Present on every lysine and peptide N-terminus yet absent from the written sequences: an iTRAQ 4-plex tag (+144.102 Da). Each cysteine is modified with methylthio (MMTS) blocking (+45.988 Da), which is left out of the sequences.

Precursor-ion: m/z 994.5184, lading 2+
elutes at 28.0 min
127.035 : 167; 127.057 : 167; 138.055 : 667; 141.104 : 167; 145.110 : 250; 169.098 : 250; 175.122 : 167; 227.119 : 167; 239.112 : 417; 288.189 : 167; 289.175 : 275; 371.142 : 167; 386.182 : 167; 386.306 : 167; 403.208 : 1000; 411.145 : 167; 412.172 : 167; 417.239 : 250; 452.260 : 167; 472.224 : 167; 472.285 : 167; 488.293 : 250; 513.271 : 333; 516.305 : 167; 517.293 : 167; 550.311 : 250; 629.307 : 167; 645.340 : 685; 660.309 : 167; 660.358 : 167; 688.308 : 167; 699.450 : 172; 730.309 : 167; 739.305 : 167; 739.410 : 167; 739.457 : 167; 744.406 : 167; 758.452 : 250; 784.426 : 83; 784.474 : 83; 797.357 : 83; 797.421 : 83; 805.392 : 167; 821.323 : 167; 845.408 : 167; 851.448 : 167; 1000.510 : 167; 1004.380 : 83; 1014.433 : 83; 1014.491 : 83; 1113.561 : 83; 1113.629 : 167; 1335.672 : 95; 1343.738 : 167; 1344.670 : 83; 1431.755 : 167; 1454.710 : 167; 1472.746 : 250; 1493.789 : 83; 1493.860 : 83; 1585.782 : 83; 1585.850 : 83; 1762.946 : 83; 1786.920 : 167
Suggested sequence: GSNIEVMLGVPNTDLER [very strong]
Elemental formula: C81[13C]3H142N23[15N]O29S; Calculated mass: 1987.0166 Da; Mass error: +2.8 ppm; Backbone bonds with an ion: 8 of 16; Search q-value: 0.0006; Organism: Corchorus olitorius; Observed mass: 1987.022 Da; Residues whose order the peaks leave open: S2-N3, M7-L8, G9-D14, L15-E16
What each peak is: 403.208 -> b3; 645.340 -> b5; 145.110 -> intact tag; 417.239 -> y3; 1472.746 -> y13; 175.122 -> y1; 386.182 -> b3-NH3; 744.406 -> b6; 1000.510 -> y9; 1454.710 -> y13-H2O; 1786.920 -> y16; 784.426 -> y14-H2O++; 1585.850 -> y14

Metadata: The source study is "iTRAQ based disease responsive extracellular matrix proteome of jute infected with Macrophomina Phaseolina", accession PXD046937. The specimen is from Corchorus olitorius. Sample conditions: run type: fraction series; material: seedling extracellular matrix; extract: CaCl2-extracted cell wall proteins; itraq mix: uninfected control (114), Macrophomina phaseolina infected 24 h (115), 48 h (116), 96 h (117); fraction: SCX fraction 1. Cleaved with trypsin. The instrument was TripleTOF 6600.